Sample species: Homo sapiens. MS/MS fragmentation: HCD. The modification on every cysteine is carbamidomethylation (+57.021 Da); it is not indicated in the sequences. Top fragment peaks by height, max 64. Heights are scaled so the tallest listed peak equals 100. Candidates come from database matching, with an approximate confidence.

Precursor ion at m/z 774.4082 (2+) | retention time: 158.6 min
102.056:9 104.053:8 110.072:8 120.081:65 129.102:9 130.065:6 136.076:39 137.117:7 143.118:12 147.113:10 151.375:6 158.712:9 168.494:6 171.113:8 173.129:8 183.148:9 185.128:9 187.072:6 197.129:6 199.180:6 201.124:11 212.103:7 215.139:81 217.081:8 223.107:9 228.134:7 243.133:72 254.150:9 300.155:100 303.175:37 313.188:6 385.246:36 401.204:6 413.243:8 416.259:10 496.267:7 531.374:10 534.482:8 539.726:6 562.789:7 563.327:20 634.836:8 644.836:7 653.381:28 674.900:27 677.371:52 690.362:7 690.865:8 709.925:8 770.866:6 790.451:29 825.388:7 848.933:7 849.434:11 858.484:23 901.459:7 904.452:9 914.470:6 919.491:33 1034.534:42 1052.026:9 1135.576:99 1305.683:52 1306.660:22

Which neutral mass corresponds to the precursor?
Taking the proton mass 1.00728 off the m/z and then multiplying by 2 gives 1546.802 Da.

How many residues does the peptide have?
Its length is 13 residues.

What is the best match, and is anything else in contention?
LEGLTDEINFLRQ - 99%

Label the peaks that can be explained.
303.175: y2+; 416.259: y3+; 563.327: y4+; 677.371: y5+; 790.451: y6+; 919.491: y7+; 1034.534: y8+; 1135.576: y9+; 1305.683: y11+; 243.133: b2+; 300.155: b3+; 413.243: b4+; 644.836: y11-NH3++; 496.267: b5-H2O+; 215.139: a2+; 385.246: a4+; 143.118: int. GL-CO; 171.113: int. GL; 187.072: int. EG; 217.081: int. TD; 228.134: int. IN; 401.204: int. EGLT; 102.056: immonium E; 120.081: immonium F